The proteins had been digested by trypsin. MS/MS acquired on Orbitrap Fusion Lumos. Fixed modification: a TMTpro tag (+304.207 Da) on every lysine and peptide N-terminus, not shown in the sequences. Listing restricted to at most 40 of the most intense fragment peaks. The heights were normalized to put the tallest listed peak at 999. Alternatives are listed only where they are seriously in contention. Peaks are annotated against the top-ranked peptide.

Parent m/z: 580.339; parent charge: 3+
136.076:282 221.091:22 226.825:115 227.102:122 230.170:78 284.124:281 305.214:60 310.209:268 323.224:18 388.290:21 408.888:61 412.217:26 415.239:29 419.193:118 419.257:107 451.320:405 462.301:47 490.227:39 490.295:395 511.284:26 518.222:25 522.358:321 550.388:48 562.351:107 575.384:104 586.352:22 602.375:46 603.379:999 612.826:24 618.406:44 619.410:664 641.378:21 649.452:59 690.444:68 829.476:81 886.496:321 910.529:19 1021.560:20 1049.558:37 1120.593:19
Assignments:
ion	m/z
y1 +K	451.320
y2 +A	522.358
y3 +P	619.410
y3++	310.209
y4 +A	690.444
y6 +GY	910.529
b1 +N	419.257
b2 +A	490.295
b3 +L	603.379
b5 +PE	829.476
b6 +G	886.496
b7 +Y	1049.558
b8 +A	1120.593
y7-H2O	1021.560
y7-H2O++	511.284
b3-NH3	586.352
a2	462.301
a3	575.384
internal GY	221.091
internal PE	227.102
internal PEG	284.124
internal PEGYA	518.222
Imm-Y	136.076
whole tag	305.214
Proposed peptides:
1. NALPEGYAPAK 99%
Modified residues: only the fixed ones | Elemental formula: C67[13C]14H129N15[15N]4O22 | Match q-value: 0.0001 | Order taken from the database: P4-E5